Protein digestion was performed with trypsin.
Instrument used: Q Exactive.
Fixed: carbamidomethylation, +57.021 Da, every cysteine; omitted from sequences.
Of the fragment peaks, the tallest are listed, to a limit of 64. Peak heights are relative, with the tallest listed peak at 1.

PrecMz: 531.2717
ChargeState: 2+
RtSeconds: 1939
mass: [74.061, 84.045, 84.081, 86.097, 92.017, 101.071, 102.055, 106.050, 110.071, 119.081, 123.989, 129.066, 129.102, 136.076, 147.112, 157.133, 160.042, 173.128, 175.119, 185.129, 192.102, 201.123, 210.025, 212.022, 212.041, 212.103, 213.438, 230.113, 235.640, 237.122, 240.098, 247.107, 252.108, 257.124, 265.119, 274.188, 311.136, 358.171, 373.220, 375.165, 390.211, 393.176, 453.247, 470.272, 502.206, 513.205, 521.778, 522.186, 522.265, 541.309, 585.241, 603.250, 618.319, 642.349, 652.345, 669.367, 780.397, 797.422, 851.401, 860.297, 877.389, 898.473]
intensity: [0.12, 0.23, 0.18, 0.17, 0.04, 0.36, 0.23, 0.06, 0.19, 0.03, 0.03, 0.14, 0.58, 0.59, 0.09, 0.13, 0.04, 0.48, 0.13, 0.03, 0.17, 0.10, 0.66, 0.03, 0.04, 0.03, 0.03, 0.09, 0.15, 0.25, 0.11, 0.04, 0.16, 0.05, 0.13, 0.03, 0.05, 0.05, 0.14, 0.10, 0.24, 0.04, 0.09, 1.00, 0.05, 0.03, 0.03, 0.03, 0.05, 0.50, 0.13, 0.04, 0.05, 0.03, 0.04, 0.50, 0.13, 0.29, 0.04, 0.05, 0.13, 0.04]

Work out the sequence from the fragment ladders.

Precursor m/z 531.2717, charge 2+, neutral mass 1060.529 Da.

y ladder (C-terminus first), start = water + proton (19.018):
y1 175.119: +156.101 = R
y3 373.220: +198.101 = a gap that may be P + T (this step gives no order)
y4 470.272: +97.052 = P
y5 541.309: +71.037 = A
y6 669.367: +128.058 = Q
y7 797.422: +128.055 = Q
y8 898.473: +101.051 = T
Remainder from the last y ion to MH+: 163.06 = Y

b series, read from the N-terminus, beginning at a proton (1.007):
b2 265.119: +264.112 = a gap that may be T + Y (this step gives no order)
b3 393.176: +128.057 = Q

Reading, N- to C-terminus: YTQQAP{198.101}R (unresolved stretches are given as masses).

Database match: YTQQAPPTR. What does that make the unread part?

Gap 198.101 -> PT (198.100)
Total: 1060.530 Da calculated, 1060.529 Da from the precursor.

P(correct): 99%
Explained peaks:
470.272 → y(4)
136.076 → imm Y
669.367 → y(6)
541.309 → y(5)
101.071 → imm Q
797.422 → y(7)
237.122 → a(2)
390.211 → y(7)-H2O^2
84.045 → imm Q-NH3
235.640 → y(4)^2
373.220 → y(3)
265.119 → b(2)
780.397 → y(7)-NH3
175.119 → y(1)
74.061 → imm T
375.165 → b(3)-H2O
230.113 → TQ internal
453.247 → y(4)-NH3
522.265 → prec-H2O^2
257.124 → QQ internal
358.171 → TQQ internal
247.107 → b(2)-H2O
652.345 → y(6)-NH3
898.473 → y(8)
393.176 → b(3)
212.103 → TQ-H2O internal